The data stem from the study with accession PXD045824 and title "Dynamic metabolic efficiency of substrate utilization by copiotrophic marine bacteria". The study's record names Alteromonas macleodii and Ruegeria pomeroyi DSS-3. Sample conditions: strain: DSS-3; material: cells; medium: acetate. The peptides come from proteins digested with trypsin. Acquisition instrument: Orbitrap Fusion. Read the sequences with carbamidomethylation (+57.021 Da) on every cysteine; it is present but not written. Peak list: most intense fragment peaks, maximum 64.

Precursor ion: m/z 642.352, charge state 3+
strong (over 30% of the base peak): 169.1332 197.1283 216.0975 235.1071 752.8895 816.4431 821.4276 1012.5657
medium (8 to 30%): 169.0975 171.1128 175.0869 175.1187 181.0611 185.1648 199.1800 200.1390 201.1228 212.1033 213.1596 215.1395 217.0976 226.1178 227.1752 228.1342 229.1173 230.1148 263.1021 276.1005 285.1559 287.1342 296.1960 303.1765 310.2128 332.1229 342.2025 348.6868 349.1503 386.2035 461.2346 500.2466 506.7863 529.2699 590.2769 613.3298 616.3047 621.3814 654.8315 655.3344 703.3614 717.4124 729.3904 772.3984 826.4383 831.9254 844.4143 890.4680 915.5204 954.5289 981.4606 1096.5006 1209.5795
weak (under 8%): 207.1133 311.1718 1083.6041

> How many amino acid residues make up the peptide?
A total of 18 residues.

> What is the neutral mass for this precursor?
The expression (m/z − 1.00728) × 3 evaluates to 1924.034 Da.

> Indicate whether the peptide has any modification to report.
None.

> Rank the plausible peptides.
SQAVNLTQAPVLLEGQEK (confidence 0.99)

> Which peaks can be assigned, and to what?
461.2346	y4
590.2769	y5
703.3614	y6
816.4431	y7
915.5204	y8
1012.5657	y9
506.7863	y9^2+
1083.6041	y10
216.0975	b2
287.1342	b3
386.2035	b4
500.2466	b5
613.3298	b6
285.1559	AVN internal
310.2128	PVL internal
Probably co-isolated: DFSAPVVLDHDLSPEQR [z=3] - y1 175.1187, b2 263.1021, y2 303.1765, y4 529.2699, y5 616.3047, y6 729.3904, y7 844.4143, y9 1096.5006, y10 1209.5795